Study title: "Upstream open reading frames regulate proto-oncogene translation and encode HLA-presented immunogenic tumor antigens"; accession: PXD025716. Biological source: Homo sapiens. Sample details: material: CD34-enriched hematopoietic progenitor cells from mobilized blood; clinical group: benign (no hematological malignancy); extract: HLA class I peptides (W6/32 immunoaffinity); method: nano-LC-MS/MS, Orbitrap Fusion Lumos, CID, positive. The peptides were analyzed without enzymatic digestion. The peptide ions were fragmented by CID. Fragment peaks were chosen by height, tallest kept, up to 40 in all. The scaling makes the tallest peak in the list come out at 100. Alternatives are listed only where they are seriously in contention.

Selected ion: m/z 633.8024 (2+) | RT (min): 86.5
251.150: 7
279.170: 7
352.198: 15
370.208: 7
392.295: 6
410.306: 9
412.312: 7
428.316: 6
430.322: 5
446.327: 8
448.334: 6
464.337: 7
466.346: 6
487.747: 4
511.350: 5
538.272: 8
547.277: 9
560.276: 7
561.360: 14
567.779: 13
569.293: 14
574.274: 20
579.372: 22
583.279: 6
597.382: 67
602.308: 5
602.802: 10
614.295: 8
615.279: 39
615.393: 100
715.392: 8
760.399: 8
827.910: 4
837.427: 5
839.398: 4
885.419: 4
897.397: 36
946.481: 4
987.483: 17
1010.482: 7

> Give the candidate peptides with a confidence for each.
(+42.01)-MFWKFDLHT (confidence 99%)

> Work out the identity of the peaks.
b6	897.397
b8^2	574.274
y3-H2O	352.198
y8^2	547.277
y6	760.399
y8-H2O^2	538.272
y5-H2O	614.295
y3	370.208
b7	1010.482
y7	946.481

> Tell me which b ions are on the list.
b6, b7 and b8.